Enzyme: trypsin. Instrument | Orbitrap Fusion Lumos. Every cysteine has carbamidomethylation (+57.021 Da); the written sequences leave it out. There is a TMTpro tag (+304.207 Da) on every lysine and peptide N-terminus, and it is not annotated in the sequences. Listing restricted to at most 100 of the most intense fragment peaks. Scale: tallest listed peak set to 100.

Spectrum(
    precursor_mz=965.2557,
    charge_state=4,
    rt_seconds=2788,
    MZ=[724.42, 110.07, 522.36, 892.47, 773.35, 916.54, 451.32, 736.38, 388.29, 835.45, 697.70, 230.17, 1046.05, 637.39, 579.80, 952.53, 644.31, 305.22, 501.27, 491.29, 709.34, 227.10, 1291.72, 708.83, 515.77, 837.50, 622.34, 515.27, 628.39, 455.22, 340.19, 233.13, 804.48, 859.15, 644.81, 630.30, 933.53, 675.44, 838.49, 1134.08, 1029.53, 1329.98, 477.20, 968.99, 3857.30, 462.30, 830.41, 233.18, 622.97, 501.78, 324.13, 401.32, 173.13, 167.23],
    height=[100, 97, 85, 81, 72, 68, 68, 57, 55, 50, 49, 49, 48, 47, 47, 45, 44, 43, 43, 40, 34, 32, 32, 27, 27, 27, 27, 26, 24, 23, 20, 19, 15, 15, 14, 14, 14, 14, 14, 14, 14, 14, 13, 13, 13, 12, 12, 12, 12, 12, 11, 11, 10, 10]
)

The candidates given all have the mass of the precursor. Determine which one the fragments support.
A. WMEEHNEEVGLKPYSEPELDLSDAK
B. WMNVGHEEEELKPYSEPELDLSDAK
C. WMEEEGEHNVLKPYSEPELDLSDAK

WMNVGHEEEELKPYSEPELDLSDAK, labeled B.

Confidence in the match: high
Fragment matches: 451.32: y1 +K; 522.36: y2 +A; 637.39: y3 +D; 724.42: y4 +S; 837.50: y5 +L; 952.53: y6 +D; 1291.72: y9 +PEL; 491.29: b1 +W; 622.34: b2 +M; 736.38: b3 +N; 835.45: b4 +V; 892.47: b5 +G; 1029.53: b6 +H; 515.27: b6^2+; 579.80: b7^2+ +E; 644.31: b8^2+ +E; 708.83: b9^2+ +E; 773.35: b10^2+ +E; 1046.05: b12^2+ +LK; 697.70: b12^3+; 227.10: EP internal; 324.13: GHE internal; 455.22: PELD internal; 477.20: PYSE internal; 675.44: ELK internal; 804.48: EELK internal; 110.07: immonium H; 305.22: intact tag; 515.77: b6^2+ iso1; 709.34: b9^2+ iso1